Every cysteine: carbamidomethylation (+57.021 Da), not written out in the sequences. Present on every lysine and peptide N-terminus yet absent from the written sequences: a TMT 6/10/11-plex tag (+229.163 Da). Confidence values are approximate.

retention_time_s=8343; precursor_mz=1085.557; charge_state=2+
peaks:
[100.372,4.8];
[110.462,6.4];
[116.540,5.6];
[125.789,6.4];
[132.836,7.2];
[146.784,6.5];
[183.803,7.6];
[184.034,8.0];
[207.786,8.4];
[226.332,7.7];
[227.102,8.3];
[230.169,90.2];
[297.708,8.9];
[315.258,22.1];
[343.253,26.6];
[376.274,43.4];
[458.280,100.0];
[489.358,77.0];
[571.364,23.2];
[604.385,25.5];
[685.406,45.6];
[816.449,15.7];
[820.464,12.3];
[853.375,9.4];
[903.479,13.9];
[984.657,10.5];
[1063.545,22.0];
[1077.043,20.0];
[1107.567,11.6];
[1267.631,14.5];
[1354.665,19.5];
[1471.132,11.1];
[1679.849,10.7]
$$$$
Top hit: IDINMSGFNETDDLK
Est. probability: 0.99
Mods: only the fixed ones
Formula: C88[13C]8H154N20[15N]2O32S
Cleavages seen: 11 of 14
Protein: Plastin-3 (PLS3, A0ABI7VY50)
Species: Felis catus
Measured neutral mass: 2169.099 Da
Residues the ladder does not order: G7-F8, N9-E10, T11-D12
Peak assignments: whole tag 230.17; a1 315.26; b1 343.25; y1 376.27; b2 458.28; y2 489.36; b3 571.36; y3 604.39; b4 685.41; b5 816.45; y5 820.46; b6 903.48; y7 1063.55; precursor-NH3 2+ 1077.04; b8 1107.57; y9 1267.63; y10 1354.67

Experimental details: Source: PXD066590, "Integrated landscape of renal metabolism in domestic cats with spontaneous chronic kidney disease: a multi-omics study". Organism(s): Felis catus. The sample: material: kidney cortex. The sample was digested using trypsin. Acquisition instrument: Orbitrap Fusion Lumos.